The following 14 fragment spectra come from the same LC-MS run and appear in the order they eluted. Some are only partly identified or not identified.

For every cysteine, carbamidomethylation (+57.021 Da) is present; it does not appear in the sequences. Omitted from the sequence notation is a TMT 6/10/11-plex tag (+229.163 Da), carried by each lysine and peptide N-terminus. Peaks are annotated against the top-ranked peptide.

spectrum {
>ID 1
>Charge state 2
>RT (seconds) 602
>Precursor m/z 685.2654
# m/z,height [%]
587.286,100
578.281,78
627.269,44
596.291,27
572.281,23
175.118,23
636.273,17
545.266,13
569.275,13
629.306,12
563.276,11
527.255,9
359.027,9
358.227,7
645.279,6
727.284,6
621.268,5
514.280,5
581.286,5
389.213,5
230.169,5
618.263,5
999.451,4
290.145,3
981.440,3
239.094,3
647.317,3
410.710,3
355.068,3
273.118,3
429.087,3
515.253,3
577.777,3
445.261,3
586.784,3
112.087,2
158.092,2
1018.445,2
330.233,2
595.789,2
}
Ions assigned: 175.118 is y1+ +R | 290.145 is y2+ +D | 389.213 is y3+ +V | 358.227 is b1+ +Q | 445.261 is b2+ +S | 727.284 is b4+ +S[Phospho]D | 158.092 is y1-NH3+ | 273.118 is y2-NH3+ | 545.266 is y5-H3PO4+ | 514.280 is b3-H3PO4+ | 629.306 is b4-H3PO4+ | 330.233 is a1+ | 636.273 is prec-H3PO4++ | 112.087 is imm. R-NH3 | 230.169 is tag ion
Match: QSS[Phospho]DSS[Phospho]VDR, probability 0.50; or QSS[Phospho]DS[Phospho]SVDR, probability 0.40
Same sequence; the site is what is uncertain.

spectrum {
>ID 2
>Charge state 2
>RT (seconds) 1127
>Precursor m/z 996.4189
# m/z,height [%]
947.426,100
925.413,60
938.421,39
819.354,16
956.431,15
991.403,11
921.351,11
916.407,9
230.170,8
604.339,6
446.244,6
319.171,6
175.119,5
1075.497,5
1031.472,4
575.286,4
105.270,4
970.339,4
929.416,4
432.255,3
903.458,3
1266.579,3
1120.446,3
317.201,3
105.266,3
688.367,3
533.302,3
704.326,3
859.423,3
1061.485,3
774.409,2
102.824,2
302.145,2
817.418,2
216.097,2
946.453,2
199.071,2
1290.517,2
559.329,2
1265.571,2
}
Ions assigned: 175.119 is y1+ +R | 319.171 is y3+ +GS | 432.255 is y4+ +L | 533.302 is y5+ +T | 604.339 is y6+ +A | 317.201 is b1+ +S | 446.244 is b2+ +E | 575.286 is b3+ +E | 704.326 is b4+ +E | 819.354 is b5+ +D | 991.403 is b7+ +GD | 1120.446 is b8+ +E | 302.145 is y3-NH3+ | 774.409 is y8-H3PO4+ | 903.458 is y9-H3PO4+ | 1075.497 is y11-H3PO4+ | 1290.517 is b10-H3PO4+ | 947.426 is prec-H3PO4++ | 230.170 is tag ion
Match: SEEEDGDETS[Phospho]ATLGSR, probability 0.75; or SEEEDGDET[Phospho]SATLGSR, probability 0.25
Same sequence; the site is what is uncertain.

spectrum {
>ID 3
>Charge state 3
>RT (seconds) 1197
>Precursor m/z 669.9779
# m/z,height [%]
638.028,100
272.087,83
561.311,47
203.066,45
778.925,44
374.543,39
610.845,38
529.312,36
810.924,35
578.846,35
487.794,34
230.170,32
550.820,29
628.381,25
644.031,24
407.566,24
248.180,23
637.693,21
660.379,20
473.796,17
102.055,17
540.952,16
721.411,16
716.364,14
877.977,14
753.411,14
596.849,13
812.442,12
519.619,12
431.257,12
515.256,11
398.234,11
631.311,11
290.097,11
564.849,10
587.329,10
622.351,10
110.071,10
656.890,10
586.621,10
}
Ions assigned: 487.794 is b4++ | 561.311 is b5++ +M[Oxidation] | 610.845 is b6++ +V | 660.379 is b7++ +V | 753.411 is b9++ +GE | 810.924 is b10++ +D | 203.066 is y2-H3PO4+ | 290.097 is y3-H3PO4+ | 102.055 is imm. E | 110.071 is imm. H | 230.170 is tag ion
Match: KYSHM[Oxidation]VVGEDSS[Phospho]D, probability 0.95
Theoretical neutral mass: 2006.9062 Da; Error: +2.8 ppm; Explained intensity: 30%

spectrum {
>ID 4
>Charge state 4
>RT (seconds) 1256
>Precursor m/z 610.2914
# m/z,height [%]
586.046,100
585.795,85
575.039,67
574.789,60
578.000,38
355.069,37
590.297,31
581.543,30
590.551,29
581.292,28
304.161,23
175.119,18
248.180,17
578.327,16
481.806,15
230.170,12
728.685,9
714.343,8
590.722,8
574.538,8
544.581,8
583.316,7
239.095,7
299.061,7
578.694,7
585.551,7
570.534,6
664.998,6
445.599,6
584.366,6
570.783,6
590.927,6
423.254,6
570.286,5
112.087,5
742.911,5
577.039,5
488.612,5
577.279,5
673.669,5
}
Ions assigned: 175.119 is y1+ +R | 304.161 is y2+ +E | 481.806 is b4++ | 445.599 is b7+++ +TRD | 488.612 is b8+++ +E | 585.795 is prec-H3PO4++++ | 112.087 is imm. R-NH3 | 230.170 is tag ion | 586.046 is prec-H3PO4++++ 13C
Match: VFKETRDENTS[Phospho]CEER, probability 0.60; or VFKETRDENT[Phospho]SCEER, probability 0.20; or VFKET[Phospho]RDENTSCEER, probability 0.05
Same sequence; the site is what is uncertain.

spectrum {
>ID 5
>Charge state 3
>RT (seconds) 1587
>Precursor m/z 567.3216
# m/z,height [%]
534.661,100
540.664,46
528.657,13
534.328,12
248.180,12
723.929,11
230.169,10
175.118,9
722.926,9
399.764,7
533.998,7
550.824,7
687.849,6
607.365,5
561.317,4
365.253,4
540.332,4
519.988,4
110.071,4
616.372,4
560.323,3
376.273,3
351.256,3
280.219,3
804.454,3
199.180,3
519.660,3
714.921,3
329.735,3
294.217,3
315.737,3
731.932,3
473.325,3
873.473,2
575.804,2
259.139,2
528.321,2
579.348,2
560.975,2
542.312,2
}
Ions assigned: 175.118 is y1+ +R | 616.372 is y5+ | 804.454 is y7+ +ST | 294.217 is b1++ +K | 329.735 is b2++ +A | 365.253 is b3++ +A | 259.139 is y2-NH3+ | 873.473 is y8-H3PO4+ | 399.764 is b4-H3PO4++ | 550.824 is b7-H3PO4++ | 607.365 is b8-H3PO4++ | 534.661 is prec-H3PO4+++ | 561.317 is prec-H2O+++ | 230.169 is tag ion
Match: KAAS[Phospho]STNLLTR, probability 0.98
Theoretical neutral mass: 1698.9435 Da; Error: -0.3 ppm; Explained intensity: 49%

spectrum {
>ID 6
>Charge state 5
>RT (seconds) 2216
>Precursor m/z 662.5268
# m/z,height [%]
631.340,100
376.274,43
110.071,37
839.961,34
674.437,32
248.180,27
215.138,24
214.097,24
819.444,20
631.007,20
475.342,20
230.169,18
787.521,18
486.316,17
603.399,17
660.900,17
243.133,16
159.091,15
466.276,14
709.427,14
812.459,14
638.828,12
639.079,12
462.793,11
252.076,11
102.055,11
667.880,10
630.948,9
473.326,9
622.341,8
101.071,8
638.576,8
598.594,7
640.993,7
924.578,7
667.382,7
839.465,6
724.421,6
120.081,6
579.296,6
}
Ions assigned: 376.274 is y1+ +K | 475.342 is y2+ +V | 603.399 is y3+ +Q | 674.437 is y4+ +A | 787.521 is y5+ +L | 924.578 is y6+ +H | 462.793 is y6++ | 660.900 is y9++ +PLW | 709.427 is y10++ +P | 101.071 is imm. Q | 102.055 is imm. E | 110.071 is imm. H | 159.091 is imm. W | 230.169 is tag ion
Match: LEEGHS[Phospho]PHASGAAGNS[Phospho]PPLWHLAQVK, probability 0.70; or LEEGHS[Phospho]PHAS[Phospho]GAAGNSPPLWHLAQVK, probability 0.15
Same sequence; the site is what is uncertain.

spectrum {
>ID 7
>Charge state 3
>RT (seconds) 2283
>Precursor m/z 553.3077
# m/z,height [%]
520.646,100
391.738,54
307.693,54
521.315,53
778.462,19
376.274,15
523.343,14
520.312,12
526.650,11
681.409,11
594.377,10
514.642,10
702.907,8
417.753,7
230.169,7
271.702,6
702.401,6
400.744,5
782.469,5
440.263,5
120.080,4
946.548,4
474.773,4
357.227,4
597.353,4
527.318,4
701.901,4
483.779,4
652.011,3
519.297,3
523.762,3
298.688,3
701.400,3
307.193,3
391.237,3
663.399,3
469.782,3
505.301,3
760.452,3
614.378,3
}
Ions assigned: 376.274 is y1+ +K | 523.343 is y2+ +F | 594.377 is y3+ +A | 681.409 is y4+ +S | 778.462 is y5+ +P | 614.378 is b3+ +RID | 307.693 is b3++ | 357.227 is b4++ +V | 663.399 is y4-H2O+ | 760.452 is y5-H2O+ | 946.548 is y7-H3PO4+ | 597.353 is b3-NH3+ | 298.688 is b3-H2O++ | 782.469 is b5-H3PO4+ | 391.738 is b5-H3PO4++ | 440.263 is b6-H3PO4++ | 483.779 is b7-H3PO4++ | 523.762 is b7-H2O++ | 519.297 is b8-H3PO4++ | 520.646 is prec-H3PO4+++ | 120.080 is imm. F | 230.169 is tag ion
Match: RIDVS[Phospho]PSAFK, probability 0.99
Theoretical neutral mass: 1656.9006 Da; Error: +0.4 ppm; Explained intensity: 69%

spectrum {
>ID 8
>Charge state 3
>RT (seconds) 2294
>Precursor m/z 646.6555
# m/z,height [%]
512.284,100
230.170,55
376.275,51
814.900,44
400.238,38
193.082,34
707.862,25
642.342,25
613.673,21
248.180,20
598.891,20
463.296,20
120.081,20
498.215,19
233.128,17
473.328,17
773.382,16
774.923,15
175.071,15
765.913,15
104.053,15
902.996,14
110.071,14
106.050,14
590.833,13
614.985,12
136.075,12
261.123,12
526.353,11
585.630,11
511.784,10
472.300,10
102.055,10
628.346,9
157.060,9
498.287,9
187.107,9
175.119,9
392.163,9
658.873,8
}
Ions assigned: 106.050 is y1+ +S | 193.082 is y2+ +S | 498.215 is b2+ +TS[Phospho] | 512.284 is b5++ +PAK | 642.342 is b7++ +PY | 707.862 is b8++ +M | 773.382 is b9++ +M | 175.071 is y2-H2O+ | 400.238 is b2-H3PO4+ | 463.296 is b5-H3PO4++ | 658.873 is b8-H3PO4++ | 774.923 is b10-H3PO4++ | 814.900 is b10-H2O++ | 187.107 is internal-VS | 233.128 is internal-PY-CO | 261.123 is internal-PY | 392.163 is internal-PYM | 526.353 is internal-PAK | 104.053 is imm. M | 136.075 is imm. Y | 230.170 is tag ion
Match: TS[Phospho]PAKPYMMTVSS, probability 0.85; or T[Phospho]SPAKPYMMTVSS, probability 0.15
Same sequence; the site is what is uncertain.
Theoretical neutral mass: 1936.9445 Da; Error: +0.1 ppm; Explained intensity: 64%

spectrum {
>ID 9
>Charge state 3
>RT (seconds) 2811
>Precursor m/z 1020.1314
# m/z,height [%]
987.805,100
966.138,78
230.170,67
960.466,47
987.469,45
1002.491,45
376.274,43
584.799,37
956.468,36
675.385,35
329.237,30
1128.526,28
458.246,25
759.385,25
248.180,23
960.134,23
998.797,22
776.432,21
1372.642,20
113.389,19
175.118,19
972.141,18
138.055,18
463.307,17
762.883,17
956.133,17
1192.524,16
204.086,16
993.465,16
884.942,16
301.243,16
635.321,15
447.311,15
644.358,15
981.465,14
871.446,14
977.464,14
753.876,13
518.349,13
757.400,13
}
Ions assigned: 175.118 is y1+ +R | 1192.524 is y10+ | 329.237 is b1+ +V | 644.358 is b3+ +WE | 759.385 is b4+ +D | 458.246 is b5++ +R | 757.400 is y7-CH4SO+ | 871.446 is y8-CH4SO+ | 1128.526 is y10-CH4SO+ | 1372.642 is y12-CH4SO+ | 584.799 is b8-H3PO4++ | 635.321 is b9-H3PO4++ | 762.883 is b12-H3PO4++ | 884.942 is b14-H3PO4++ | 301.243 is a1+ | 987.469 is prec-H3PO4+++ | 998.797 is prec-CH4SO+++ | 230.170 is tag ion | 987.805 is prec-H3PO4+++ 13C
Match: VWEDRPSS[Phospho]TGPTPFPCNPLTM[Oxidation]GMR, probability 0.60; or VWEDRPS[Phospho]STGPTPFPCNPLTM[Oxidation]GMR, probability 0.15; or VWEDRPS[Phospho]STGPTPFPCNPLTMGM[Oxidation]R, probability 0.10
Same sequence; the site is what is uncertain.

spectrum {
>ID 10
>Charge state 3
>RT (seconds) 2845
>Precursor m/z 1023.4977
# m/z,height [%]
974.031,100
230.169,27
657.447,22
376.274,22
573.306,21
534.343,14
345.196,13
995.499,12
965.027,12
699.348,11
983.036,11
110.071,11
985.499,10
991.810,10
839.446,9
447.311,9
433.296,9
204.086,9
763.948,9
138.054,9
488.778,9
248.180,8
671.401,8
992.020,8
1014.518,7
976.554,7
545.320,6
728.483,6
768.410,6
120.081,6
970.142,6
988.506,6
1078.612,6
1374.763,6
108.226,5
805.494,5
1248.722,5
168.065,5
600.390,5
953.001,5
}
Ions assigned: 376.274 is y1+ +K | 447.311 is y2+ +A | 534.343 is y3+ +S | 671.401 is y4+ +H | 976.554 is y7+ +PAH | 488.778 is y7++ | 545.320 is y8++ +L | 988.506 is y16++ | 345.196 is b1+ +D | 768.410 is b4+ +FYL | 839.446 is b5+ +A | 995.499 is b7-H3PO4+ | 110.071 is imm. H | 120.081 is imm. F | 230.169 is tag ion
Match: DFYLASS[Phospho]PPDSFLDDLPAHHSAK, probability 0.70; or DFYLAS[Phospho]SPPDSFLDDLPAHHSAK, probability 0.15
Same sequence; the site is what is uncertain.

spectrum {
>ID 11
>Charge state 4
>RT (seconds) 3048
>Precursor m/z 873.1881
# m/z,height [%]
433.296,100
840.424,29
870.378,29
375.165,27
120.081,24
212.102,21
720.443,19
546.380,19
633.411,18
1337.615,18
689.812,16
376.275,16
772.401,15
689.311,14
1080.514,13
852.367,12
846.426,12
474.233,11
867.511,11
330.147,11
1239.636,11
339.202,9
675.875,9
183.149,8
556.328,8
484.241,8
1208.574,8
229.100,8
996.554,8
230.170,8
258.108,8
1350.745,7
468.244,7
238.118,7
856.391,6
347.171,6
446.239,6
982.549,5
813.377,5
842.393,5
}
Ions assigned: 376.275 is y1+ +K | 433.296 is y2+ +G | 546.380 is y3+ +L | 633.411 is y4+ +S | 720.443 is y5+ +S | 867.511 is y6+ +F | 996.554 is y7+ +E | 1350.745 is y11+ | 675.875 is y11++ | 870.378 is b6+ | 1080.514 is b8+ +PI | 1208.574 is b9+ +Q | 1337.615 is b10+ +E | 556.328 is b4-H3PO4+ | 772.401 is b6-H3PO4+ | 852.367 is b6-H2O+ | 1239.636 is b10-H3PO4+ | 212.102 is internal-PN | 229.100 is internal-PM | 258.108 is internal-QE | 330.147 is internal-PMT | 339.202 is internal-PIQ | 375.165 is internal-PNY | 468.244 is internal-EPIQ | 474.233 is internal-PNYV | 484.241 is internal-PGTVE | 120.081 is imm. F | 230.170 is tag ion
Match: SGS[Phospho]LSEPIQEPNYVPMTPGTVEFSSLGK, probability 0.55; or S[Phospho]GSLSEPIQEPNYVPMTPGTVEFSSLGK, probability 0.25; or SGSLS[Phospho]EPIQEPNYVPMTPGTVEFSSLGK, probability 0.10
Same sequence; the site is what is uncertain.

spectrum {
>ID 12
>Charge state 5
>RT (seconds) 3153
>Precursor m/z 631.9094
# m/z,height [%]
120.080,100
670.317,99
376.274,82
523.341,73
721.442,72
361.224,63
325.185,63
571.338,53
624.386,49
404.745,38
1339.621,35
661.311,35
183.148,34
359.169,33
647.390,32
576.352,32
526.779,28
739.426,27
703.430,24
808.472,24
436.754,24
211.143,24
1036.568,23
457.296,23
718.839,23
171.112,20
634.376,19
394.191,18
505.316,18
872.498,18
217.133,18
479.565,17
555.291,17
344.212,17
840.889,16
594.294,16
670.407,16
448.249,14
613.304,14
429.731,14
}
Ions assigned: 376.274 is y1+ +K | 523.341 is y2+ +F | 624.386 is y3+ +T | 721.442 is y4+ +P | 361.224 is y4++ | 808.472 is y5+ +S | 404.745 is y5++ | 1036.568 is y7+ +PM | 344.212 is b1+ +N | 457.296 is b2+ +I | 571.338 is b3+ +N | 670.407 is b4+ +V | 703.430 is y4-H2O+ | 739.426 is b5-H3PO4+ | 1339.621 is b11-H3PO4+ | 183.148 is internal-PL-CO | 211.143 is internal-PL | 325.185 is internal-NPL | 359.169 is internal-PFN | 120.080 is imm. F
Match: NINVS[Phospho]PTDGDDPFNPLNPMSPTFK, probability 0.98
Theoretical neutral mass: 3154.5088 Da; Error: +0.6 ppm; Explained intensity: 64%

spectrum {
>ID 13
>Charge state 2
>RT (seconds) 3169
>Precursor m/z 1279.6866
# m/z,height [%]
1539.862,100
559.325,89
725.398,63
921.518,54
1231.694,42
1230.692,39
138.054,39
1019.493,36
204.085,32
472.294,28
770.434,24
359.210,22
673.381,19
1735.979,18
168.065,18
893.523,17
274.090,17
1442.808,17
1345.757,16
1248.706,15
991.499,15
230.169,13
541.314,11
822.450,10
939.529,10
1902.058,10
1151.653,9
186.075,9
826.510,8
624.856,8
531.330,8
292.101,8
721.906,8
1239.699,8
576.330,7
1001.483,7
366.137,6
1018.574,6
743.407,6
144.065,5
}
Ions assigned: 826.510 is y7+ | 1151.653 is y10+ +PPM | 576.330 is y10++ | 1248.706 is y11+ +P | 624.856 is y11++ | 1345.757 is y12+ +P | 673.381 is y12++ | 1442.808 is y13+ +P | 721.906 is y13++ | 1539.862 is y14+ +P | 770.434 is y14++ | 1735.979 is y16+ +PV | 359.210 is b1+ +E | 472.294 is b2+ +L | 559.325 is b3+ +S | 1019.493 is b7+ | 1902.058 is y18-H3PO4+ | 541.314 is b3-H2O+ | 725.398 is b5-H3PO4+ | 822.450 is b6-H3PO4+ | 921.518 is b7-H3PO4+ | 1001.483 is b7-H2O+ | 1018.574 is b8-H3PO4+ | 531.330 is a3+ | 991.499 is a7+ | 1230.692 is prec-H3PO4++ | 230.169 is tag ion
Match: ELSPS[Phospho]PVPPPPPPMPSLLQLR, probability 0.99
Theoretical neutral mass: 2557.3582 Da; Error: +0.2 ppm; Explained intensity: 75%

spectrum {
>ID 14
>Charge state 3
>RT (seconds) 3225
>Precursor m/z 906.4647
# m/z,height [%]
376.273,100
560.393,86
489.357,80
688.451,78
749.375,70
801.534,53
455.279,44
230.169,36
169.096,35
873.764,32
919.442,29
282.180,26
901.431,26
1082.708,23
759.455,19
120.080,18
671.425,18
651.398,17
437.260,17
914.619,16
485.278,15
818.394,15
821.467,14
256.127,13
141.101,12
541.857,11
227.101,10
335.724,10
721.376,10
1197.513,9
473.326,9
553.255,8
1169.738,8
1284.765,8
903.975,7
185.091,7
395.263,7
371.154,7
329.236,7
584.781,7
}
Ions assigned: 376.273 is y1+ +K | 489.357 is y2+ +L | 560.393 is y3+ +A | 688.451 is y4+ +Q | 801.534 is y5+ +L | 914.619 is y6+ +L | 1082.708 is y8+ +PA | 541.857 is y8++ | 1169.738 is y9+ +S | 1284.765 is y10+ +D | 329.236 is b1+ +V | 553.255 is b3+ +GS[Phospho] | 749.375 is b5+ +PV | 671.425 is y4-NH3+ | 455.279 is b3-H3PO4+ | 651.398 is b5-H3PO4+ | 818.394 is b6-H2O+ | 919.442 is b7-H3PO4+ | 1197.513 is b9-H2O+ | 721.376 is a5+ | 141.101 is internal-PA-CO | 169.096 is internal-PA | 185.091 is internal-SP | 256.127 is internal-SPA | 282.180 is internal-PAL | 371.154 is internal-DSPA | 395.263 is internal-PALL | 230.169 is tag ion
Match: VGS[Phospho]PVST[Phospho]PTSMDSPALLQALK, probability 0.50; or VGS[Phospho]PVS[Phospho]TPTSMDSPALLQALK, probability 0.40
Same sequence; the site is what is uncertain.

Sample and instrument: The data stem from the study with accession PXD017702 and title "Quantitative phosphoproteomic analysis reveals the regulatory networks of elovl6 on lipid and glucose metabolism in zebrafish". Organism: Danio rerio. Sample details: material: liver; extract: IMAC phosphopeptide enrichment; tmt mix: wild type and elovl6 knockout livers. Proteolysis was carried out with trypsin. Spectra from Q Exactive Plus, fragmentation method HCD.